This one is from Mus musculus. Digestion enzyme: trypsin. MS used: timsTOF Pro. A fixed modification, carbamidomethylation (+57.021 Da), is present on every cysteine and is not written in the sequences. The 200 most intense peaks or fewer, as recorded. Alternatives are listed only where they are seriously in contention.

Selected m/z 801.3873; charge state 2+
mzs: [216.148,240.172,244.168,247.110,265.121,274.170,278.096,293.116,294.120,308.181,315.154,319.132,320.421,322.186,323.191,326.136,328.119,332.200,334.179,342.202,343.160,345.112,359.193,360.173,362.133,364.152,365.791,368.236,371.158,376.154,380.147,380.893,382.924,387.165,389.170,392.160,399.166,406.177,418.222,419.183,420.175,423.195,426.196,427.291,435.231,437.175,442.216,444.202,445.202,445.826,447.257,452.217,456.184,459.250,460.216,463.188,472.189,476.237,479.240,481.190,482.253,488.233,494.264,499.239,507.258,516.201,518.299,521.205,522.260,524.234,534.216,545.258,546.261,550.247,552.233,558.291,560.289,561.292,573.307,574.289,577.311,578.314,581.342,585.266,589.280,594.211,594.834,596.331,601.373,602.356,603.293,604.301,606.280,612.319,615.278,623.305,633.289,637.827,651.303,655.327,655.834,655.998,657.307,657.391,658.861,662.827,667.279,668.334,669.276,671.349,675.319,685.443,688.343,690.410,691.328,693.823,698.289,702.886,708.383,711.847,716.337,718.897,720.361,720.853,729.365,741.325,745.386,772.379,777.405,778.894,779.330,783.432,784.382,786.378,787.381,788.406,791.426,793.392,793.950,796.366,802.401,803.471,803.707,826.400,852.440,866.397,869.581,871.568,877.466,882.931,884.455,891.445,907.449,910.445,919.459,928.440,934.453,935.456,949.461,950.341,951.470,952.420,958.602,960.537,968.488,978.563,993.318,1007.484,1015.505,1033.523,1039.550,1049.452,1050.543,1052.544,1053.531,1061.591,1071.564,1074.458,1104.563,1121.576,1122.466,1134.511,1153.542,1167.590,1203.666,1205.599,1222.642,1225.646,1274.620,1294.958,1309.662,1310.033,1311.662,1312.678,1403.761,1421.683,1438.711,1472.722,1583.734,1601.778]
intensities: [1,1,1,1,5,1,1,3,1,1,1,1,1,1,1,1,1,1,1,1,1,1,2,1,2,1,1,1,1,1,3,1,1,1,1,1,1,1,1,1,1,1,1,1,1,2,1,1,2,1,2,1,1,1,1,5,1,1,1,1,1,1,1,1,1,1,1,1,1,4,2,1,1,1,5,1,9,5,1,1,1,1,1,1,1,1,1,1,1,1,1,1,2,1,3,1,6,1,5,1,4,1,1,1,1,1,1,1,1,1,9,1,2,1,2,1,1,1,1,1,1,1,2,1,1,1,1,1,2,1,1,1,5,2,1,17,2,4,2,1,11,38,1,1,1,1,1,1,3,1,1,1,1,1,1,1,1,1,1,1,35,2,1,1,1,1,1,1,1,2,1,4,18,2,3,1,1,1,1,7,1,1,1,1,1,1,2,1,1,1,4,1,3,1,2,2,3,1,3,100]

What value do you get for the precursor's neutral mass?
Evaluating 2 × (m/z − 1.00728) gives 1600.760 Da.

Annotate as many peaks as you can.
322.186 y2 +FR; 459.250 y3 +H; 560.289 y4 +T; 675.319 y5 +D; 788.406 y6 +L; 951.470 y7 +Y; 476.237 y7^2+; 1050.543 y8 +V; 1121.576 y9 +A; 1222.642 y10 +T; 1309.662 y11 +S; 655.327 y11^2+; 1438.711 y12 +E; 293.116 b2 +YE; 380.147 b3 +S; 481.190 b4 +T; 552.233 b5 +A; 651.303 b6 +V; 442.216 y3-NH3; 657.307 y5-H2O; 934.453 y7-NH3; 1033.523 y8-NH3; 1104.563 y9-NH3; 1205.599 y10-NH3; 603.293 y10-NH3^2+; 1421.683 y12-NH3; 362.133 b3-H2O; 463.188 b4-H2O; 534.216 b5-H2O; 633.289 b6-H2O; 796.366 b7-H2O; 265.121 a2; 524.234 a5; 623.305 a6; 1601.778 parent; 334.179 internal-AVY; 359.193 internal-STAV; 389.170 internal-ESTA; 294.120 b2 M+1; 323.191 y2 M+1; 561.292 y4 M+1; 935.456 y7-NH3 M+1

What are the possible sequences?
YESTAVYLDTHFR
Probability: 0.99